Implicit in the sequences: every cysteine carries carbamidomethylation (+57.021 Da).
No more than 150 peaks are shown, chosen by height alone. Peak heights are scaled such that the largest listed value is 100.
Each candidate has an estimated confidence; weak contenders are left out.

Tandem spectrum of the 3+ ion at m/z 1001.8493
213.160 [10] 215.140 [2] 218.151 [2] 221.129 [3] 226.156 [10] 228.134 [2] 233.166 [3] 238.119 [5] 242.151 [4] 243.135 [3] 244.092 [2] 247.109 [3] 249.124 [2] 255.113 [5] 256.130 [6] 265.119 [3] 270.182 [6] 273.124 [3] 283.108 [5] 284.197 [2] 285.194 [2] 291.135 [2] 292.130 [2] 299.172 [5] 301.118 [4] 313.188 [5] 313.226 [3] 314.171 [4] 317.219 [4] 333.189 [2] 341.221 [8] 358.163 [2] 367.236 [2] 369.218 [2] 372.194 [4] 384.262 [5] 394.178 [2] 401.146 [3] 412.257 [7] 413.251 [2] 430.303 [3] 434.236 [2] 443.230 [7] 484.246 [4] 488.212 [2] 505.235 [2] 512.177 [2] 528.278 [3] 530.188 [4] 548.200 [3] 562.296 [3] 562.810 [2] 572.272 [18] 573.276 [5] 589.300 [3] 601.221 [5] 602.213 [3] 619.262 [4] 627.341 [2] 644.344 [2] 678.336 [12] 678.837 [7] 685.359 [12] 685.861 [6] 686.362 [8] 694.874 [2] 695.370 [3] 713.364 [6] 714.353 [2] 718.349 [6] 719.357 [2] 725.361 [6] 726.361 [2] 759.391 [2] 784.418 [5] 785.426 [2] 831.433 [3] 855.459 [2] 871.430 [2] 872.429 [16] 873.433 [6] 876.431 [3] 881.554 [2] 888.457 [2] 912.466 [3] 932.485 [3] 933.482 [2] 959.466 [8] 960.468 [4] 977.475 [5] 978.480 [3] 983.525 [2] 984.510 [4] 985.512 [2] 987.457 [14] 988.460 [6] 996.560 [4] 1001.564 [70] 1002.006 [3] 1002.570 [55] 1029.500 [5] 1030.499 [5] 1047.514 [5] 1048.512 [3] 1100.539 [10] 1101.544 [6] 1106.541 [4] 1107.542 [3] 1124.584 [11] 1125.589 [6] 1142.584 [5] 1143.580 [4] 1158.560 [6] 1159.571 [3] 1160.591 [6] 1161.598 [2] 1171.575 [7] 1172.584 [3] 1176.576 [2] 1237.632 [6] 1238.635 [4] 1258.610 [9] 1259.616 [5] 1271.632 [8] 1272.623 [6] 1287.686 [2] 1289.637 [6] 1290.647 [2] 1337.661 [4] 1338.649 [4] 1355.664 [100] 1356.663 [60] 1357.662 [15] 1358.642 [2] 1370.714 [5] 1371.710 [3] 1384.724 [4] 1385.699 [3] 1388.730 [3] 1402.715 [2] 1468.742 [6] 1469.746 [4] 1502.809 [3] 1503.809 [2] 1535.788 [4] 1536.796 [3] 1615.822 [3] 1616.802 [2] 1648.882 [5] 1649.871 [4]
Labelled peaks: y3+ +SAR at 333.189; y4+ +T at 434.236; y5+ +Q at 562.296; y6+ +Y at 725.361; y7+ +F at 872.429; y8+ +D at 987.457; y9+ +L at 1100.539; y10+ +A at 1171.575; y11+ +S at 1258.610; y12+ +P at 1355.664; y12++ at 678.336; y13+ +I at 1468.742; y14+ +F at 1615.822; b2+ +VL at 213.160; b3+ +G at 270.182; b4+ +A at 341.221; b5+ +A at 412.257; b10+ at 996.560; b11++ +Q at 562.810; b12+ +Y at 1287.686; b12++ at 644.344; b13+ +T at 1388.730; b13++ at 694.874; b14+ +F at 1535.788; b15+ +I at 1648.882; y12-H2O+ at 1337.661; y12-NH3+ at 1338.649; b13-H2O+ at 1370.714; b14-H2O++ at 759.391; a4+ at 313.226; a5+ at 384.262; int TF-CO at 221.129; int PK at 226.156; int PSA-H2O at 238.119; int LGA at 242.151; int N[Deamidated]Q at 244.092; int YT-H2O at 247.109; int TF at 249.124; int PSA at 256.130; int YT at 265.119; int QY at 292.130; int LGAA at 313.188; int PSALD at 484.246; int PFN[Deamidated]Q at 488.212; int PKPFN[Deamidated]Q at 713.364; y12++ M+1 at 678.837; b13++ M+1 at 695.370; y6+ M+1 at 726.361; y7+ M+1 at 873.433; y8+ M+1 at 988.460; y9+ M+1 at 1101.544; y10+ M+1 at 1172.584; y11+ M+1 at 1259.616; y12+ M+1 at 1356.663; y12+ M+2 at 1357.662; b13-H2O+ M+1 at 1371.710; y13+ M+1 at 1469.746; b14+ M+1 at 1536.796
Candidate: VLGAAPKPFN[Deamidated]QYTFIPSALDFYQTSAR (prob. 0.90)
Chemical formula: C141H207N33O40; Theoretical neutral mass: 3002.5178 Da; Precursor error: +2.7 ppm; Bond coverage: 19 of 26; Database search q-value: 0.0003; Observed mass: 3002.526 Da; Order not shown by the fragments: V1-L2, P6-N10, S25-R27

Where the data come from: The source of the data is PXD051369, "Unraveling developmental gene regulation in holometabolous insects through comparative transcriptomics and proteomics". Sample species: Bombyx mori. Conditions of this sample: material: whole animal; time: pupa, day 3 post-pupation; stage: pupa. Digested with trypsin. Measured on Orbitrap Exploris 480 (HCD).